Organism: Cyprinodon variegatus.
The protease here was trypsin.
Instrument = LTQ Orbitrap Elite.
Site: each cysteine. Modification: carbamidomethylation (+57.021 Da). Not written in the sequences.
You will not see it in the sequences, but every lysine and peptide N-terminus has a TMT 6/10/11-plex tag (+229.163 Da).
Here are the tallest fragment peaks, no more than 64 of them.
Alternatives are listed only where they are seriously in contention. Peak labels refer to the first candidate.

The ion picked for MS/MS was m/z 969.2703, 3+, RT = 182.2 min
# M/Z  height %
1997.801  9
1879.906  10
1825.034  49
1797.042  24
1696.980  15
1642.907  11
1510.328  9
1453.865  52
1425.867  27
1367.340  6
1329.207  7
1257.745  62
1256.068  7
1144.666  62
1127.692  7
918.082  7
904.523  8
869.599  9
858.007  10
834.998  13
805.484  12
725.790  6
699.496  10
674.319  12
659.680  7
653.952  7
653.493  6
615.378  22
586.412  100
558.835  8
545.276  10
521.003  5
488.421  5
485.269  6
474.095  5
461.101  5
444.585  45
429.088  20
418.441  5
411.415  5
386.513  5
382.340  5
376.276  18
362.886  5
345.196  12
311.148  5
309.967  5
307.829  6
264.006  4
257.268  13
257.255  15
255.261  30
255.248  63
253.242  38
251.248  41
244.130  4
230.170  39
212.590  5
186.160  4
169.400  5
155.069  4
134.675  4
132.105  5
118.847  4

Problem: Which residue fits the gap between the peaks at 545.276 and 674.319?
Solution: The gap amounts to 129.043; the matching residue is glutamate (E) at residue mass 129.043.

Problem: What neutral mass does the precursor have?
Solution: 2904.789 Da. Working: subtract the proton mass 1.00728 from the m/z, then multiply by 3.

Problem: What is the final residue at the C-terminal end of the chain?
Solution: Lysine, i.e. K.

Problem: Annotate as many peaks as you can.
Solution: [(376.276, "y1"), (586.412, "y3"), (699.496, "y4"), (869.599, "y6"), (345.196, "b1"), (545.276, "b3"), (674.319, "b4"), (1144.666, "b6"), (1257.745, "b7"), (1453.865, "b9"), (805.484, "b11^2+"), (1696.980, "b12"), (1825.034, "b13"), (1425.867, "a9"), (1797.042, "a13"), (244.130, "internal VGS"), (230.170, "intact tag")]

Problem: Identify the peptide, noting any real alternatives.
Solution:
1) DAEELKLPVVGSQIVGLIPLK: very strong, 99%

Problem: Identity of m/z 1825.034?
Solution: m/z: 1825.034 | Ion: b13 | Description: the first 13 residues (DAEELKLPVVGSQ), charge 1+

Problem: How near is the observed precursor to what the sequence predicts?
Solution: Since the calculated m/z is 969.2697, the error works out to +0.6 ppm.

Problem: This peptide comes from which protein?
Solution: Formimidoyltransferase-cyclodeaminase (A0A3Q2GP33), residues 256 to 276.

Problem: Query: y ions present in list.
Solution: y1, y3, y4 and y6.